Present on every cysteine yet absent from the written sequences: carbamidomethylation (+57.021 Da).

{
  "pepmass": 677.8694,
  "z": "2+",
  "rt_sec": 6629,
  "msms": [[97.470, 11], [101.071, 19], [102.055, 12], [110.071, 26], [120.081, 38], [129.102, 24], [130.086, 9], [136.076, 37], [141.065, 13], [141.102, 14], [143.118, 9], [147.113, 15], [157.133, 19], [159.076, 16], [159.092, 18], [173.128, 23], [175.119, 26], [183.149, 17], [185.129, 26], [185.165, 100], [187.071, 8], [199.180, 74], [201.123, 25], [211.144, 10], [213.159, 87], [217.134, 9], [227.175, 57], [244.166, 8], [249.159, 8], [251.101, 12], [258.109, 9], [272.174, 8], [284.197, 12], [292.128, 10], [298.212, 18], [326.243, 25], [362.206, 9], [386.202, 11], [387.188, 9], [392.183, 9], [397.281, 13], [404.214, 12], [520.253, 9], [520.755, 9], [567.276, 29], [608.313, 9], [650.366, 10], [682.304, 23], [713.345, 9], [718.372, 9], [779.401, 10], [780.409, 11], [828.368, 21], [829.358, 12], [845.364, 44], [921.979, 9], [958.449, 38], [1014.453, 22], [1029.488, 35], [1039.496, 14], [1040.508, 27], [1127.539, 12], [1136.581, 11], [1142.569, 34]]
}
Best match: LVLALYDYQEK (confidence 99%)
Modifications: none | Chemical formula: C64H99N13O19 | Theoretical neutral mass: 1353.7180 Da | Precursor error: +4.6 ppm | Bond coverage: 8 of 10 | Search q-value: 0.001 | Protein's organism: Mus musculus | Neutral mass: 1353.724 Da | Peptide ends: one end was not made by the enzyme
Assigned peaks: [(185.165, "a2"), (213.159, "b2"), (845.364, "y6"), (958.449, "y7"), (136.076, "Y immonium"), (1029.488, "y8"), (1142.569, "y9"), (567.276, "y4"), (326.243, "b3"), (129.102, "y1-H2O"), (682.304, "y5"), (101.071, "Q immonium"), (298.212, "internal-LAL"), (147.113, "y1"), (397.281, "b4"), (404.214, "y3"), (102.055, "E immonium"), (284.197, "internal-VLA"), (386.202, "y3-H2O"), (130.086, "y1-NH3"), (392.183, "internal-LYD"), (387.188, "y3-NH3")]

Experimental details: This one is from Mus musculus. Sample details: genotype: wild type. The proteins underwent trypsin digestion. Mass spectrometer Q Exactive Plus, fragmentation HCD.